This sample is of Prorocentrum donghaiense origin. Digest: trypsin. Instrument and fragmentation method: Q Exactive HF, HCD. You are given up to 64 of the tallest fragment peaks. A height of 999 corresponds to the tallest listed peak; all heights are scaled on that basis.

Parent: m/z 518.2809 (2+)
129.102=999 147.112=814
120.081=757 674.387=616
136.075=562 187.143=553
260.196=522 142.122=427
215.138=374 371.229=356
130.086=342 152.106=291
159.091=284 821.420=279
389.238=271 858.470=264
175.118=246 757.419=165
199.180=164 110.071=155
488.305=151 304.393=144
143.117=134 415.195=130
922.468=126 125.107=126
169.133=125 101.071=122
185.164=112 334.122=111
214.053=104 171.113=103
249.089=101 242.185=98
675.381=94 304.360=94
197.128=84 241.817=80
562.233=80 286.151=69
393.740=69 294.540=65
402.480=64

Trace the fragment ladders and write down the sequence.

The precursor m/z of 518.2809 at charge 2+ translates to a neutral mass of 1034.547 Da.

y ions, from the C-terminus, starting at water plus a proton (19.018):
y1 147.112: +128.094 = K
y2 260.196: +113.084 = L/I
y3 389.238: +129.042 = E
y4 488.305: +99.067 = V
y5 674.387: +186.082 = W
y6 821.420: +147.033 = M(+15.99)
y7 922.468: +101.048 = T
Gap between the last y ion and the whole peptide (MH+): 113.09 = L/I

Match = LTM(ox)WVELK, mass (calc.) = 1034.547 Da. The masses do not tell L from I, so that choice is not read from the ladders.

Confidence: firm
Assignments: 129.102 is y1-H2O+ | 147.112 is y1+ | 674.387 is y5+ | 187.143 is a2+ | 260.196 is y2+ | 215.138 is b2+ | 371.229 is y3-H2O+ | 130.086 is y1-NH3+ | 159.091 is immonium W | 821.420 is y6+ | 389.238 is y3+ | 858.470 is y7-CH4SO+ | 757.419 is y6-CH4SO+ | 488.305 is y4+ | 415.195 is int WVE | 922.468 is y7+ | 334.122 is int M(ox)W | 249.089 is int TM(ox) | 242.185 is y2-H2O+ | 197.128 is b2-H2O+ | 562.233 is int M(ox)WVE